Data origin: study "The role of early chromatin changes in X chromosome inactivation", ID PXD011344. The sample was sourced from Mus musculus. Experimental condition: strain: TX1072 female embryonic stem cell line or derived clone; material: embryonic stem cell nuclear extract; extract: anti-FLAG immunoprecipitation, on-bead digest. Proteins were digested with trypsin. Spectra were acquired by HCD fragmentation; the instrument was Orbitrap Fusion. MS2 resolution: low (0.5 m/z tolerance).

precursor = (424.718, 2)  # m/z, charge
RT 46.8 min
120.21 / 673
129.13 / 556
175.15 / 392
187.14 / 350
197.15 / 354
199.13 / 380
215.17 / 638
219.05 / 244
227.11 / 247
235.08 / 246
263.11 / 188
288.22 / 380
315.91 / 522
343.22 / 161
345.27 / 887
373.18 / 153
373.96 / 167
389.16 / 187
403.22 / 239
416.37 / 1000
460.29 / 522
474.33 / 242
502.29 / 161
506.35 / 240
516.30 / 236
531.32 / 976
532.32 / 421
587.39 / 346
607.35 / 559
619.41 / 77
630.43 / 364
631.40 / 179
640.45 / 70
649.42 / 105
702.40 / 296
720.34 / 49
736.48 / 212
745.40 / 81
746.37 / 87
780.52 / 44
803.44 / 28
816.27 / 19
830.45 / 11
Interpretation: QLCDTLR
How sure: 0.99
Modifications: none | Intensity explained: 25% | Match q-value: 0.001 | Protein: DnaJ heat shock protein family (Hsp40) member C13 (Dnajc13, D4AFX7) | Organism: Mus musculus | Precursor neutral mass: 847.421 Da | Residues whose order the peaks leave open: none
Fragment ions: {"345.27": "b3+", "607.35": "y5+", "460.29": "b4+", "175.15": "y1+", "288.22": "y2+", "702.40": "y6-H2O+", "389.16": "y3+", "720.34": "y6+"}